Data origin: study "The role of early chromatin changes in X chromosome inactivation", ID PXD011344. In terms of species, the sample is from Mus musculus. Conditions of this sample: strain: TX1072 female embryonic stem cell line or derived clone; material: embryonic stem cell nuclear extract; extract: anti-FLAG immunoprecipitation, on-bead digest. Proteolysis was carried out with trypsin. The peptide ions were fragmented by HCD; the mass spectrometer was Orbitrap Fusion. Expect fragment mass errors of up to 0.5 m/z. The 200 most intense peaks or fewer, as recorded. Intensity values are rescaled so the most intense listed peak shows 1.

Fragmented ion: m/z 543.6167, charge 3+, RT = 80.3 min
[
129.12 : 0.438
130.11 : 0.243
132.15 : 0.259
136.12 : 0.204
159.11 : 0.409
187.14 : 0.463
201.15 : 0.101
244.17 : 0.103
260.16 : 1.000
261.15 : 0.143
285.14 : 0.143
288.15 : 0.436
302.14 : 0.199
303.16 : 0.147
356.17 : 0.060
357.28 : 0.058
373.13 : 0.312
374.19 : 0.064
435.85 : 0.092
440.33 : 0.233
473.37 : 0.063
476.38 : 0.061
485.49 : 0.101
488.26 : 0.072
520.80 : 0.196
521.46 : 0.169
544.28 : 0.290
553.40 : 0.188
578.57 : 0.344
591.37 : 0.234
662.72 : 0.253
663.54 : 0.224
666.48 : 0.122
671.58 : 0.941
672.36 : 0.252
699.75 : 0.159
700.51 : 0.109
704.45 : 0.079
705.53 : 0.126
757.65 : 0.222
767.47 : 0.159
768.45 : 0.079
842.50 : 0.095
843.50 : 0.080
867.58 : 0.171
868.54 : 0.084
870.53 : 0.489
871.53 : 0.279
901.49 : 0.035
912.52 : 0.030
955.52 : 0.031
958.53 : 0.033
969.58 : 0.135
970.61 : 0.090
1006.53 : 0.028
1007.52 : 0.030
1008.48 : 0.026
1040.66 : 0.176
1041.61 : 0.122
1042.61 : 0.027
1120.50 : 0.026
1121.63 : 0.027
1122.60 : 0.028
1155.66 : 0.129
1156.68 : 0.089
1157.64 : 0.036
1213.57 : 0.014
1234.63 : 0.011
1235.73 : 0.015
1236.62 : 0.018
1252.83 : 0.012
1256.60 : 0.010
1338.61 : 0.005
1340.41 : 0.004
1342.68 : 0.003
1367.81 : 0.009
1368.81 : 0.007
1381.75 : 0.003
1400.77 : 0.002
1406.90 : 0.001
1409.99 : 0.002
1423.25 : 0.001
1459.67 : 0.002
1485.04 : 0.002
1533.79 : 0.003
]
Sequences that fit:
* TWWDAVCTLIHRK [0.99]
Mods: none | Molecular formula: C75H113N21O18S | Precursor error: -0.6 ppm | Share of listed intensity explained: 54% | Bond coverage: 9 of 12 | Protein's organism: Mus musculus | Neutral mass: 1627.828 Da | Residues the ladder does not order: T1-W2, H11-K13
Fragment matches:
260.16 a2+
671.58 y11++
870.53 y7+
129.12 y1-H2O+
288.15 b2+
159.11 immonium W
578.57 y10++
871.53 y7+ 13C
440.33 y3+
520.80 y9++
553.40 y4+
1040.66 y9+
767.47 y6+
285.14 y2-H2O+ or y7-H2O+++
969.58 y8+
1155.66 y10+
666.48 y5+
1041.61 y9+ 13C
485.49 y8++
435.85 y7++
970.61 y8+ 13C
1156.68 y10+ 13C
768.45 y6+ 13C
473.37 b8-H2O++
476.38 y8-H2O++